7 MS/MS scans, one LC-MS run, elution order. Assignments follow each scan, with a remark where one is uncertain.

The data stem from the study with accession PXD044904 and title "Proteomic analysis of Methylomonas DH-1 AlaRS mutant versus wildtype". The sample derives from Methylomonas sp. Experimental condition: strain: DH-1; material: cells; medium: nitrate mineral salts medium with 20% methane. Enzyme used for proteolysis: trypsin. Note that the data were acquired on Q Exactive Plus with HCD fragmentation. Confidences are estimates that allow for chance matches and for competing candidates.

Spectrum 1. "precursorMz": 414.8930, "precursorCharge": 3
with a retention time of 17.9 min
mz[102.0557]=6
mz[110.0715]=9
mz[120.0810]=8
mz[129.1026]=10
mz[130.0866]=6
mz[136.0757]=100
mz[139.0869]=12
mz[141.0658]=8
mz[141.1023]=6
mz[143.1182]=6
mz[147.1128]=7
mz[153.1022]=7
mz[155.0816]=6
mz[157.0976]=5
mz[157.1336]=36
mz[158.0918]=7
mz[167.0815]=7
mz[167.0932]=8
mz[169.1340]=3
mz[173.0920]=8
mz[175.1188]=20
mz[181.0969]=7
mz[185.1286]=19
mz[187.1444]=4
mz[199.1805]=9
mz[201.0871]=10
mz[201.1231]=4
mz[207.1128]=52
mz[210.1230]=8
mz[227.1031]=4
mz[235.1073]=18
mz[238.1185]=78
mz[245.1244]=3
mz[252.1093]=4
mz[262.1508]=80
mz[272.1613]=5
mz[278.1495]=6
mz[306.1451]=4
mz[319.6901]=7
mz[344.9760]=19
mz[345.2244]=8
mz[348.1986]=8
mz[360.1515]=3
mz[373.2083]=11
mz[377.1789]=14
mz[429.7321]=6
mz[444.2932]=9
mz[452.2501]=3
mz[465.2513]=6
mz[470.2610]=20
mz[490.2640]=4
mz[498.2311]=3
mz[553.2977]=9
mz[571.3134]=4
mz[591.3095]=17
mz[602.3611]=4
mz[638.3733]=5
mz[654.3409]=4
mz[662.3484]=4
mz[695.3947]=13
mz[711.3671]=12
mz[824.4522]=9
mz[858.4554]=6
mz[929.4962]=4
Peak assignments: 175.1188 -> y1 +R, 345.2244 -> y3 +GI, 444.2932 -> y4 +V, 638.3733 -> y5 +H[+57.0215], 319.6901 -> y5++, 695.3947 -> y6 +G, 348.1986 -> y6++, 858.4554 -> y7 +Y, 429.7321 -> y7++, 929.4962 -> y8 +A, 465.2513 -> y8++, 185.1286 -> b2 +LA, 158.0918 -> y1-NH3, 157.1336 -> a2, 102.0557 -> imm(E), 110.0715 -> imm(H), 136.0757 -> imm(Y)
First choice: LAEAYGH[+57.0215]VGIR
Estimated confidence: 90%
PTMs: carbamidomethylation on H7
Observed mass: 1241.657 Da

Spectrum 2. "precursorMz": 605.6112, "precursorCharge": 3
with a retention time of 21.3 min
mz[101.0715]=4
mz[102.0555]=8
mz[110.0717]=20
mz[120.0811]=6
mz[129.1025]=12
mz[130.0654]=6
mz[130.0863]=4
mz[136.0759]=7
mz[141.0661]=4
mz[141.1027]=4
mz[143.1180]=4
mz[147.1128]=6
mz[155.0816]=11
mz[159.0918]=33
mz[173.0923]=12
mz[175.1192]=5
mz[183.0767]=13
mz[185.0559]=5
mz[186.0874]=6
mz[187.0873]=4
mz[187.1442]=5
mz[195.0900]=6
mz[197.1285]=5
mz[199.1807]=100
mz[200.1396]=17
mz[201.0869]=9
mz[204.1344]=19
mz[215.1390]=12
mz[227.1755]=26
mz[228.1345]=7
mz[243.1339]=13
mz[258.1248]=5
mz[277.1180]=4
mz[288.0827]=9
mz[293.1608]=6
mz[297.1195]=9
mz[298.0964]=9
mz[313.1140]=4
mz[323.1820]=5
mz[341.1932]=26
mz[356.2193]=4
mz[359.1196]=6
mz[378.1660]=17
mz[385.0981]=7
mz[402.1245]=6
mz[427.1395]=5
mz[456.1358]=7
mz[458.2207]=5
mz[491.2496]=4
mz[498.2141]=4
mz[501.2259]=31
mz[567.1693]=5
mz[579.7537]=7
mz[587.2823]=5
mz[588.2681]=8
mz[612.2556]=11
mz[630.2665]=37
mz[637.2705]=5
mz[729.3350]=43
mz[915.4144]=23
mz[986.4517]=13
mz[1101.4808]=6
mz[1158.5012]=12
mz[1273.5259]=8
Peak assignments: 147.1128 -> y1 +K, 204.1344 -> y2 +G, 341.1932 -> y3 +H, 501.2259 -> y4 +C[+57.0215], 630.2665 -> y5 +E, 729.3350 -> y6 +V, 915.4144 -> y7 +W, 986.4517 -> y8 +A, 1101.4808 -> y9 +D, 1158.5012 -> y10 +G, 579.7537 -> y10++, 1273.5259 -> y11 +N[+0.9840], 637.2705 -> y11++, 227.1755 -> b2 +II, 356.2193 -> b3 +E, 129.1025 -> y1-H2O, 130.0863 -> y1-NH3, 323.1820 -> y3-H2O, 612.2556 -> y5-H2O, 199.1807 -> a2, 173.0923 -> internal EA-CO, 183.0767 -> internal EA-H2O, 186.0874 -> internal AN, 201.0869 -> internal EA, 215.1390 -> internal IE-CO, 243.1339 -> internal IE, 258.1248 -> internal AW, 288.0827 -> internal N[+0.9840]GD, 298.0964 -> internal C[+57.0215]H, 359.1196 -> internal N[+0.9840]GDA, 402.1245 -> internal NN[+0.9840]GD, 427.1395 -> internal EC[+57.0215]H, 102.0555 -> imm(E), 110.0717 -> imm(H), 159.0918 -> imm(W)
First choice: IIEANN[+0.9840]GDAWVEC[+57.0215]HGK with an M+1 precursor
Estimated confidence: 90%
PTMs: deamidation on N6 and carbamidomethylation on C13
Observed mass: 1813.812 Da (M+1 peak)

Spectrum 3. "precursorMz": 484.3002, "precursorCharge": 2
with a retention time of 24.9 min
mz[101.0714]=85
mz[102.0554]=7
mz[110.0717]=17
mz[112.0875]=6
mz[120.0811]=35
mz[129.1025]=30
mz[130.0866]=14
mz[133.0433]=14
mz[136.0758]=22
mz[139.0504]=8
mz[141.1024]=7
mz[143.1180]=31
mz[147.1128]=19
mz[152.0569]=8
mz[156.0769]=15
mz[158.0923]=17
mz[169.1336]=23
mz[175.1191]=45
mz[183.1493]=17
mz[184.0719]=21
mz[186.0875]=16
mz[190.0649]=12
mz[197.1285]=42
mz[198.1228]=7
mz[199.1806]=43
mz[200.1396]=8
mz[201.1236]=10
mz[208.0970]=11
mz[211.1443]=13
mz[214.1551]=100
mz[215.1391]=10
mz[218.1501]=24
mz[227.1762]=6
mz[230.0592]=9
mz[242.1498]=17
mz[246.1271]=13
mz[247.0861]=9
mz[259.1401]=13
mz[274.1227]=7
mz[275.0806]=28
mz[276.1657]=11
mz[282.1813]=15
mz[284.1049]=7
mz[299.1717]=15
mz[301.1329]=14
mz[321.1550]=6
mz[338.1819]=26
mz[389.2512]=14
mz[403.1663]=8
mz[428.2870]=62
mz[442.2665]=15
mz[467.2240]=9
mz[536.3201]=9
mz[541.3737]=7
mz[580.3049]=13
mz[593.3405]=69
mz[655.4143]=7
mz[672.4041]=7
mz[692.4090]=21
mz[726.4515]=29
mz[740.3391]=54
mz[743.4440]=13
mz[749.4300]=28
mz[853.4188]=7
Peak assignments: 147.1128 -> y1 +K, 218.1501 -> y2 +A, 428.2870 -> y4 +PI, 541.3737 -> y5 +L, 655.4143 -> y6 +N, 726.4515 -> y7 +A, 242.1498 -> b2 +[+57.0215]-AL, 129.1025 -> y1-H2O, 130.0866 -> y1-NH3, 200.1396 -> y2-H2O, 201.1236 -> y2-NH3, 101.0714 -> a1, 214.1551 -> a2, 282.1813 -> internal PIA, 299.1717 -> internal LAN
First choice: [+57.0215]-ALANLPIAK
Estimated confidence: 70%
Lower-ranked matches: anything else (30%)
Observed mass: 966.586 Da

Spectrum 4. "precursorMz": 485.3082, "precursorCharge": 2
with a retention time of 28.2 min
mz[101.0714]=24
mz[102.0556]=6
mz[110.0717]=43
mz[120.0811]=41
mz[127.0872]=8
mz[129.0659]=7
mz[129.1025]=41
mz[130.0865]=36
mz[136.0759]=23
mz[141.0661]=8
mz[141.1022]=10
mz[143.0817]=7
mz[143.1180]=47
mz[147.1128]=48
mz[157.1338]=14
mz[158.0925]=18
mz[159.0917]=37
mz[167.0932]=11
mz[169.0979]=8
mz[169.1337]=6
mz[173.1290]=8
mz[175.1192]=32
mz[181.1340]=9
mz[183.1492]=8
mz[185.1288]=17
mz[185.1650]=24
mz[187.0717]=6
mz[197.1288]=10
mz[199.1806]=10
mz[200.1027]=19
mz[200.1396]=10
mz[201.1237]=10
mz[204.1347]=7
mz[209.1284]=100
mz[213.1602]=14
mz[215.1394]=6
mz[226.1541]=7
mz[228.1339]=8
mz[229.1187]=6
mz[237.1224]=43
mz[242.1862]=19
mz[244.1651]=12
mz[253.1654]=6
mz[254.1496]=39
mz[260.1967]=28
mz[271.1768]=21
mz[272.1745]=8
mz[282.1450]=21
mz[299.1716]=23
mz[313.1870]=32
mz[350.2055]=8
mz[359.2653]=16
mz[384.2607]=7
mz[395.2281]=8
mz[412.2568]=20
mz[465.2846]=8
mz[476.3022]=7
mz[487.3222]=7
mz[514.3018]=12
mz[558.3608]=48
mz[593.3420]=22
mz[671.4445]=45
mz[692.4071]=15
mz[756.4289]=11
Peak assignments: 147.1128 -> y1 +K, 260.1967 -> y2 +L, 359.2653 -> y3 +V, 487.3222 -> y4 +Q, 244.1651 -> y4++, 558.3608 -> y5 +A, 671.4445 -> y6 +L, 299.1716 -> b2 +[+57.0215]-QI, 412.2568 -> b3 +L, 129.1025 -> y1-H2O, 130.0865 -> y1-NH3, 242.1862 -> y2-H2O, 282.1450 -> b2-NH3, 395.2281 -> b3-NH3, 465.2846 -> b4-H2O, 593.3420 -> b5-H2O, 692.4071 -> b6-H2O, 158.0925 -> a1, 271.1768 -> a2, 384.2607 -> a3, 476.3022 -> precursor-H2O++, 313.1870 -> internal LAQ, 101.0714 -> imm(Q)
First choice: [+57.0215]-QILAQVLK
Estimated confidence: 45%
Lower-ranked matches: anything else (55%)
Observed mass: 968.602 Da

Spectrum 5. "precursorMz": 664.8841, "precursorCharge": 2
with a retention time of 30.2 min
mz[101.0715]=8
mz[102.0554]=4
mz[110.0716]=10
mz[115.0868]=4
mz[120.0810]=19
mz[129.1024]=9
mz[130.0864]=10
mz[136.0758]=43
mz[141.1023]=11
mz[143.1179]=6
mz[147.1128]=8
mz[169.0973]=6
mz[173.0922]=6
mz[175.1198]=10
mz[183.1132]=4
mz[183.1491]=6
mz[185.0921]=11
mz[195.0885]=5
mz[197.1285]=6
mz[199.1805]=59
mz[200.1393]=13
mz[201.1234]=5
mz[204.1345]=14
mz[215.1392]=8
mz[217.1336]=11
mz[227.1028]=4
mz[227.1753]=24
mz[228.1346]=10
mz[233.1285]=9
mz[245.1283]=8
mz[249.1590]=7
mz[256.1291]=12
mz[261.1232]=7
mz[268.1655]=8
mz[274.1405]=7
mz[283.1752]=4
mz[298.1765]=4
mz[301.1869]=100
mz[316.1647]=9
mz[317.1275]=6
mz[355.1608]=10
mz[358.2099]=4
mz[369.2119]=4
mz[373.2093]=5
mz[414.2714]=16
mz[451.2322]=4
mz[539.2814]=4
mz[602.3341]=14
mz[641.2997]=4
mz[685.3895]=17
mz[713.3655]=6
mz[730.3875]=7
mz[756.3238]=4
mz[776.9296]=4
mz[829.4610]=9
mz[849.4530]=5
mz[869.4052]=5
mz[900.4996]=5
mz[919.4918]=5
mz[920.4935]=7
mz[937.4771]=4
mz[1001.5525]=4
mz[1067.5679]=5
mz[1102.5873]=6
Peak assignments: none made
First choice: no confident match
Observed mass: 1327.754 Da

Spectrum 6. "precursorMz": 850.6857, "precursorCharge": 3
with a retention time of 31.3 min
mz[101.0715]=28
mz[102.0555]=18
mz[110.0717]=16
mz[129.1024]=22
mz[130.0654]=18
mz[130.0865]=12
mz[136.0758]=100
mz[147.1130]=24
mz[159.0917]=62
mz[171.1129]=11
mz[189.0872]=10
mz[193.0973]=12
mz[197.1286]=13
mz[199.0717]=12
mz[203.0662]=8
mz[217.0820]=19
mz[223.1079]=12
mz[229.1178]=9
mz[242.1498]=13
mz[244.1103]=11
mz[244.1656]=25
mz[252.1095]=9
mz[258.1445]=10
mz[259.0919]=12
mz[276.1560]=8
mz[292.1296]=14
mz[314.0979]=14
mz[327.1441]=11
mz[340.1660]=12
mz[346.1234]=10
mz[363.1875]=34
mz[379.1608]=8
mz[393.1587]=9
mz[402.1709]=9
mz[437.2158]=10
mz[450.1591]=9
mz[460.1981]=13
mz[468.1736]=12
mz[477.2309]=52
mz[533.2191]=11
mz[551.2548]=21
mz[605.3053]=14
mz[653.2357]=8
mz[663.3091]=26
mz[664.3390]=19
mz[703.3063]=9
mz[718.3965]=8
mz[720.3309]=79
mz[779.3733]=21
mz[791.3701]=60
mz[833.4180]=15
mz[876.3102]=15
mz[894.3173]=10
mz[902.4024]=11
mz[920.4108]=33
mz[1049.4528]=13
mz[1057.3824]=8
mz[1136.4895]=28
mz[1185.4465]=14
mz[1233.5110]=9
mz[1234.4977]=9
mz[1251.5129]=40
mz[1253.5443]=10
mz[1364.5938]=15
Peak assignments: 147.1130 -> y1 +K, 276.1560 -> y2 +E, 363.1875 -> y3 +S, 477.2309 -> y4 +N, 663.3091 -> y5 +W, 720.3309 -> y6 +G, 791.3701 -> y7 +A, 920.4108 -> y8 +E, 1049.4528 -> y9 +E, 1136.4895 -> y10 +S, 1251.5129 -> y11 +D, 1364.5938 -> y12 +I, 533.2191 -> b5, 894.3173 -> b9, 1057.3824 -> b10 +Y, 1185.4465 -> b11 +Q, 129.1024 -> y1-H2O, 130.0865 -> y1-NH3, 258.1445 -> y2-H2O, 703.3063 -> y6-NH3, 902.4024 -> y8-H2O, 1233.5110 -> y11-H2O, 327.1441 -> b3-H2O, 876.3102 -> b9-H2O, 189.0872 -> internal SE-CO, 199.0717 -> internal SE-H2O, 203.0662 -> internal DS, 217.0820 -> internal SE, 229.1178 -> internal ID, 242.1498 -> internal QI, 244.1103 -> internal GW, 259.0919 -> internal EE, 292.1296 -> internal YQ, 346.1234 -> internal SEE, 379.1608 -> internal SYQ, 101.0715 -> imm(Q), 102.0555 -> imm(E), 136.0758 -> imm(Y), 159.0917 -> imm(W)
First choice: WSAGMGGC[+57.0215]SYQIDSEEAGWNSEK with an M+1 precursor
Estimated confidence: 99%
PTMs: carbamidomethylation on C8
Observed mass: 2549.035 Da (M+1 peak)

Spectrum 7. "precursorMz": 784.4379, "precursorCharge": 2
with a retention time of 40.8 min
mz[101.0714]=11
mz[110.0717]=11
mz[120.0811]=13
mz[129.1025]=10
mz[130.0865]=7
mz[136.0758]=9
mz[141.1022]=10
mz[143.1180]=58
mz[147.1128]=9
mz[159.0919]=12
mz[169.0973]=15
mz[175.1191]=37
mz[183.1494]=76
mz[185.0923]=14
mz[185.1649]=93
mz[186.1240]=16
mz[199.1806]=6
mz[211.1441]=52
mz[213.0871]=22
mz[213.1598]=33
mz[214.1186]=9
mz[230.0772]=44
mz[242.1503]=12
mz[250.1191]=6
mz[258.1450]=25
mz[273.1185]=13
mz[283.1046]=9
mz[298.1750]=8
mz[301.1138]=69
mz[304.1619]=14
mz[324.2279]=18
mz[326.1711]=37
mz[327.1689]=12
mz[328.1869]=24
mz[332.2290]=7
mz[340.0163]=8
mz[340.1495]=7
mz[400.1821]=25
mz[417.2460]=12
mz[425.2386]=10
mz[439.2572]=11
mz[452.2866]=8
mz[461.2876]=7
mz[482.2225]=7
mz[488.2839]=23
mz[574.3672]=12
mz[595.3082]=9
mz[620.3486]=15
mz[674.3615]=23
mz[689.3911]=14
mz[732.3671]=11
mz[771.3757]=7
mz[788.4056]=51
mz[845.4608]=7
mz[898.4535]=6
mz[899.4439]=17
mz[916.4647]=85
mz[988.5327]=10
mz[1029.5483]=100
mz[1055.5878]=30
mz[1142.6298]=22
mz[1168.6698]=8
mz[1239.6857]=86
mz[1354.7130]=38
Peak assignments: 175.1191 -> y1 +R, 304.1619 -> y2 +E, 417.2460 -> y3 +I, 488.2839 -> y4 +A, 674.3615 -> y5 +W, 788.4056 -> y6 +N, 916.4647 -> y7 +Q, 1029.5483 -> y8 +L, 1142.6298 -> y9 +I, 1239.6857 -> y10 +P, 620.3486 -> y10++, 1354.7130 -> y11 +D, 213.1598 -> b2 +IV, 328.1869 -> b3 +D, 425.2386 -> b4 +P, 771.3757 -> y6-NH3, 898.4535 -> y7-H2O, 899.4439 -> y7-NH3, 185.1649 -> a2, 183.1494 -> internal PI-CO, 185.0923 -> internal DP-CO, 211.1441 -> internal PI, 213.0871 -> internal DP, 242.1503 -> internal LQ, 324.2279 -> internal PIL, 326.1711 -> internal DPI, 439.2572 -> internal DPIL, 452.2866 -> internal PILQ, 101.0714 -> imm(Q), 159.0919 -> imm(W)
First choice: IVDPILQNWAIER with an M+1 precursor
Estimated confidence: 99%
PTMs: none
Observed mass: 1566.861 Da (M+1 peak)